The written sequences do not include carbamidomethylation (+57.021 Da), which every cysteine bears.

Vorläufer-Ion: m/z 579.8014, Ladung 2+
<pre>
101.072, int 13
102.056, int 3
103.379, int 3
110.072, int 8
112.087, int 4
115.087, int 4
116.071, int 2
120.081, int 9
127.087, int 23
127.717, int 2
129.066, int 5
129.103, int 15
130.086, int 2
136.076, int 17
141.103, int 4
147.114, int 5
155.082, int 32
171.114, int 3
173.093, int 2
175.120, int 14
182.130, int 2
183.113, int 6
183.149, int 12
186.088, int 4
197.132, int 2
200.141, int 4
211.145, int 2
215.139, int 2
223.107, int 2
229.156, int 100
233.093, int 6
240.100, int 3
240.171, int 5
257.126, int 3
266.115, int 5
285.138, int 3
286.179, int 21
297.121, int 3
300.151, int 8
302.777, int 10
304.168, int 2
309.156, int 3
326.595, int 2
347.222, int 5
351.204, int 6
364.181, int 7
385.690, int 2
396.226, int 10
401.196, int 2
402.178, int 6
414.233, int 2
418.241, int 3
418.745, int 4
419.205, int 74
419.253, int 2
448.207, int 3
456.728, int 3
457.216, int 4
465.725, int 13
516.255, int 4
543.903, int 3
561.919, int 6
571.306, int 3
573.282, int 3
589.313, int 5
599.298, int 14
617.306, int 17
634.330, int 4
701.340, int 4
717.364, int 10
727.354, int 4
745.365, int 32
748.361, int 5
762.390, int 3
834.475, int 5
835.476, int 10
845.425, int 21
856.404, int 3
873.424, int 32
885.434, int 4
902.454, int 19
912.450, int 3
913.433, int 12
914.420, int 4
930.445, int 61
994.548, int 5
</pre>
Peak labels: 229.156 y2 +PI; 286.179 y3 +G; 414.233 y4 +Q; 419.205 b3 +RFD; 516.255 b4 +P; 617.306 b5 +T; 309.156 b5^2; 745.365 b6 +Q; 873.424 b7 +Q; 930.445 b8 +G; 465.725 b8^2; 211.145 y2-H2O; 396.226 y4-H2O; 401.196 b3-H2O; 402.178 b3-NH3; 599.298 b5-H2O; 300.151 b5-H2O^2; 727.354 b6-H2O; 364.181 b6-H2O^2; 856.404 b7-NH3; 457.216 b8-NH3^2; 589.313 a5; 845.425 a7; 902.454 a8; 127.087 int. GP-CO; 155.082 int. GP; 186.088 int. QG; 257.126 int. QQ; 101.072 immonium Q; 112.087 immonium R-NH3; 120.081 immonium F
Potential peptides:
* RFDPTQQGPI	99%
Molecular formula: C51H79N15O16
Calculated mass: 1157.5829 Da
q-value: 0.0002
Residues the ladder does not order: R1-D3, P9-I10

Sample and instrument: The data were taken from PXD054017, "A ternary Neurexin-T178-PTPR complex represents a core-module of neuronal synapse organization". Species in the dataset: Mus musculus and Rattus norvegicus. Proteolysis was carried out with trypsin. Fragmentation technique: HCD.